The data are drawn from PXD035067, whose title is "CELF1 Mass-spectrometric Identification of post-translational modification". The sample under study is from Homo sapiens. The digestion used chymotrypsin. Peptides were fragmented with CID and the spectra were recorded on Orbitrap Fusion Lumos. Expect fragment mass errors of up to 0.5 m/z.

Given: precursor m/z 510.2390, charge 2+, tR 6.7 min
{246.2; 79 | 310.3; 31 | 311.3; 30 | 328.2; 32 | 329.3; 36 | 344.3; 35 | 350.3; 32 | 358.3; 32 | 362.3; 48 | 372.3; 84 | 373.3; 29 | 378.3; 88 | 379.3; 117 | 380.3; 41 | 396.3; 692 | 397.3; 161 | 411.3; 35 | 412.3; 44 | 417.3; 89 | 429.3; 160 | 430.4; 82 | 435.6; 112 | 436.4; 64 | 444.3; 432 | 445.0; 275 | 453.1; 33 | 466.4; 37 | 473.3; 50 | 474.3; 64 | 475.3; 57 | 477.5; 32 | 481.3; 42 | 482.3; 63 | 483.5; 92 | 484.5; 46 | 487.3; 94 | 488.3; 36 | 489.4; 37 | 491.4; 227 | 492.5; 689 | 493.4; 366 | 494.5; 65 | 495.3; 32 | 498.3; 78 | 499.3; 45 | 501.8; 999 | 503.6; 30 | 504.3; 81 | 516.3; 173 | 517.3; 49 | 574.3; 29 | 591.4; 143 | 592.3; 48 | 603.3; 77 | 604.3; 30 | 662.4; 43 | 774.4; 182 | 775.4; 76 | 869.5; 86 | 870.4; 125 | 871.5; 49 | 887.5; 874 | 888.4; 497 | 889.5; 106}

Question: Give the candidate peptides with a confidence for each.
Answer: QQTASSGNLN 0.99

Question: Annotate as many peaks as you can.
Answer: b9 (887.5), b9 M+1 (888.4), b8 (774.4), b5 (516.3), b4 (429.3), y6 (591.4), b9-NH3 (870.4), y5-NH3 (487.3), y4 (417.3), b9-H2O (869.5), y5 (504.3), y2 (246.2), b5-H2O (498.3), b6 (603.3), b8 M+1 (775.4), b9-NH3 M+1 (871.5), b5 M+1 (517.3), y6 M+1 (592.3), b4-NH3 (412.3), y7 (662.4), b4-H2O (411.3), b3 (358.3), b6 M+1 (604.3), y6-NH3 (574.3)

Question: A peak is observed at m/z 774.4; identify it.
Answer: mz=774.4; ion=b8; description=the first 8 residues (QQTASSGN), charge 1+

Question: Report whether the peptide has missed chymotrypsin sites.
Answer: The enzyme failed to cut after L9, giving a count of 1.

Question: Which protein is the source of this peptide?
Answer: CUGBP Elav-like family member 1 (CELF1, Q92879), residues 236 to 245.